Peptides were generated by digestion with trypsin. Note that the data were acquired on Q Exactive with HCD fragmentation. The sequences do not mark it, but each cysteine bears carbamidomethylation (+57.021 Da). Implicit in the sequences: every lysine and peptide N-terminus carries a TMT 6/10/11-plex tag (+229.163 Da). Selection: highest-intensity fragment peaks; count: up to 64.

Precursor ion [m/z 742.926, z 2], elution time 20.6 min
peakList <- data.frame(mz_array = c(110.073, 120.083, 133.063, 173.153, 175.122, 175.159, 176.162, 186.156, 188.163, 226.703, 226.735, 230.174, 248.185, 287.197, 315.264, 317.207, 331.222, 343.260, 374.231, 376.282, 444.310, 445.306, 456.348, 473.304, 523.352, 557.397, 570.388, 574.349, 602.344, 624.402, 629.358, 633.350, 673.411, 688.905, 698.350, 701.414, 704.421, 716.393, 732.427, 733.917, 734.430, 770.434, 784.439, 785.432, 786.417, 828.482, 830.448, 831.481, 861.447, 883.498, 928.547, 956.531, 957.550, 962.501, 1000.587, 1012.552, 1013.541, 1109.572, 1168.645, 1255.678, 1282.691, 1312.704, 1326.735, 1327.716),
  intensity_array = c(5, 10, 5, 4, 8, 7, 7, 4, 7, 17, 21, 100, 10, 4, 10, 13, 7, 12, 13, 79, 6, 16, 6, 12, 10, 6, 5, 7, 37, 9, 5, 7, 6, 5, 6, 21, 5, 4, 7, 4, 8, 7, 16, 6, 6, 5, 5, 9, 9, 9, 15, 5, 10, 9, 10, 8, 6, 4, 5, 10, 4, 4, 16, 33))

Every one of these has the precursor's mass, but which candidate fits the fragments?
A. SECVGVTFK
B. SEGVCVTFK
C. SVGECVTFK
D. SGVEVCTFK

Answer: D, SGVEVCTFK. The b and y ion matches total 8 for A, 10 for B, 12 for C and 15 for D.

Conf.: 0.99
Annotated peaks: 230.174: intact tag; 376.282: y1; 602.344: b4; 701.414: b5; 445.306: a3; 784.439: y4; 374.231: b2; 317.207: b1; 473.304: b3; 523.352: y2; 120.083: immonium F; 962.501: b7; 861.447: b6; 624.402: y3; 883.498: y5; 1012.552: y6; 574.349: a4; 785.432: y4+i; 673.411: a5; 1013.541: y6+i; 1168.645: y8; 733.917: p-H2O^2; 1109.572: b8